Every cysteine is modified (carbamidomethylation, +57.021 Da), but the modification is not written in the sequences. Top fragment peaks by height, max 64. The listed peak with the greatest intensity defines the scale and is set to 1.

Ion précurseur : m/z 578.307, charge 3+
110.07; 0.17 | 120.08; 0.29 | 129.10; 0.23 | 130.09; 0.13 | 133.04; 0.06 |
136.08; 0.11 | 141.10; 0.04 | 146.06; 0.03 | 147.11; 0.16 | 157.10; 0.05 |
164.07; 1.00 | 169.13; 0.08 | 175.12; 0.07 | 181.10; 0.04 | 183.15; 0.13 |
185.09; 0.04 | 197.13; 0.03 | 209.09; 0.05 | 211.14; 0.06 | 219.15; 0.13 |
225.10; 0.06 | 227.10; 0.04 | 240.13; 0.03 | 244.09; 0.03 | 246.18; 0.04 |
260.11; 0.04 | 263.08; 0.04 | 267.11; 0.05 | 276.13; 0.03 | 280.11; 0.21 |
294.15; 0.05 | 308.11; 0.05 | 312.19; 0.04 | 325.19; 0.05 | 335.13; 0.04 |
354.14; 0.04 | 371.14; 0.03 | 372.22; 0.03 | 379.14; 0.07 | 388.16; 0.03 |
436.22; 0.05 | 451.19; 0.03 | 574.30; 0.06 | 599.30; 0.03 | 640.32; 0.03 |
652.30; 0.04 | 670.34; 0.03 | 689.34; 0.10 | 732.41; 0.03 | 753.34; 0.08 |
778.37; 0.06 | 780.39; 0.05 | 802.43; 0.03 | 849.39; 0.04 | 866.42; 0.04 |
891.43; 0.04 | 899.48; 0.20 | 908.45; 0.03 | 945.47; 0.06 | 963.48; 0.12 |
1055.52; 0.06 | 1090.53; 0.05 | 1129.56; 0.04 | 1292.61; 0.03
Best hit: PSHEKPEPVQMQVVK
Estimated probability: 0.80
Neutral mass: 1731.899 Da
Labelled peaks:
* 110.07 = immonium H
* 129.10 = y1-H2O
* 130.09 = y1-NH3
* 147.11 = y1
* 157.10 = a2
* 185.09 = b2
* 246.18 = y2
* 451.19 = b4
* 732.41 = y6
* 1129.56 = b10

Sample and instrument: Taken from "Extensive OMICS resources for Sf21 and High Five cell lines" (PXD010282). Organisms in this study: Spodoptera frugiperda and Trichoplusia ni. Enzyme used for proteolysis: trypsin. Peaks come from MaxQuant's processed lists, in which most multiply charged fragments are given as 1+.